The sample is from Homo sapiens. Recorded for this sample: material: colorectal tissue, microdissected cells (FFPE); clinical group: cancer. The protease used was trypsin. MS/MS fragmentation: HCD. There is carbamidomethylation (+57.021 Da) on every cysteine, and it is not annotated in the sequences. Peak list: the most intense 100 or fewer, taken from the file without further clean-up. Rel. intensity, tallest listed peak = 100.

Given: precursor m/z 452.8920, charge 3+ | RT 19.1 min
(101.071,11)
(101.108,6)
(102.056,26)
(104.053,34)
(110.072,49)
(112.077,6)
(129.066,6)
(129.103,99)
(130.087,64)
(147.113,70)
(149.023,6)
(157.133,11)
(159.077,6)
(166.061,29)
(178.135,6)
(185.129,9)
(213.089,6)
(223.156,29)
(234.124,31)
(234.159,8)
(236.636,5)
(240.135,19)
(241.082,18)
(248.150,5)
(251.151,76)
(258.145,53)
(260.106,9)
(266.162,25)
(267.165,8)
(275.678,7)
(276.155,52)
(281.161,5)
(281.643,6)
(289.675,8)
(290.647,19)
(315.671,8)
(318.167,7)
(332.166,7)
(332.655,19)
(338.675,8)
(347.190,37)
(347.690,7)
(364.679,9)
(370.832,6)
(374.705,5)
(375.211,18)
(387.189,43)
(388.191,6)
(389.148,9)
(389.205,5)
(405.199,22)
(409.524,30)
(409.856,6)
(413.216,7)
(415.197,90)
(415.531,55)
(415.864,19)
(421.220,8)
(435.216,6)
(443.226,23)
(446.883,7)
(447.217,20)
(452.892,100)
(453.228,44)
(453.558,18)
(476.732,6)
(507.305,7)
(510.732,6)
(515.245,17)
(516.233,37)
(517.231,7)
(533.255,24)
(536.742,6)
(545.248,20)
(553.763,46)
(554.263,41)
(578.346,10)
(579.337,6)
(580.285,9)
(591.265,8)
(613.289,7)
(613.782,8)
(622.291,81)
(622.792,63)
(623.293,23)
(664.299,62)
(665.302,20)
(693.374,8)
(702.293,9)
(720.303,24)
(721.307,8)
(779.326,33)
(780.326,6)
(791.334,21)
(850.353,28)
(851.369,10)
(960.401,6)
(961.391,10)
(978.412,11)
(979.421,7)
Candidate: LHKQADMQEEK
Chance of being right: 99%
Mods: none
Molecular formula: C56H93N17O20S
Share of listed intensity explained: 79%
Annotation: 452.892: precursor(3+) | 129.103: y(1)-H2O | 415.197: y(10)(3+) | 622.291: y(10)(2+) | 251.151: b(2) | 147.113: y(1) | 130.087: y(1)-NH3 | 622.792: y(10)(2+) isotope | 664.299: y(5) | 415.531: y(10)(3+) isotope | 258.145: y(2)-H2O | 276.155: y(2) | 110.072: immonium H | 553.763: y(9)(2+) | 453.228: precursor(3+) isotope | 387.189: y(3)-H2O | 554.263: y(9)(2+) isotope | 347.190: b(6)(2+) | 516.233: y(4)-NH3 | 104.053: immonium M | 779.326: y(6) | 223.156: a(2) | 850.353: y(7) | 102.056: immonium E | 266.162: int. HK | 533.255: y(4) | 443.226: int. KQAD | 623.293: y(10)(2+) 2nd isotope | 405.199: y(3) | 665.302: y(5) isotope | 545.248: y(9)-NH3(2+) | 447.217: precursor-NH3(3+) | 332.655: y(5)(2+) | 415.864: y(10)(3+) 2nd isotope | 515.245: y(4)-H2O | 978.412: y(8) | 101.071: immonium Q | 578.346: b(5) | 961.391: y(8)-NH3 | 389.148: int. MQE | 260.106: int. MQ | 338.675: b(6)-NH3(2+) | 267.165: int. HK isotope | 289.675: b(5)(2+) | 613.782: y(10)-NH3(2+) | 693.374: b(6) | 979.421: y(8) isotope | 507.305: b(4) | 347.690: b(6)(2+) isotope | 446.883: precursor-H2O(3+) | 517.231: y(4)-NH3 isotope | 613.289: y(10)-H2O(2+) | 960.401: y(8)-H2O | 780.326: y(6) isotope | 476.732: b(8)(2+) | 101.108: immonium K | 388.191: y(3)-H2O isotope | 281.161: b(5)-NH3(2+)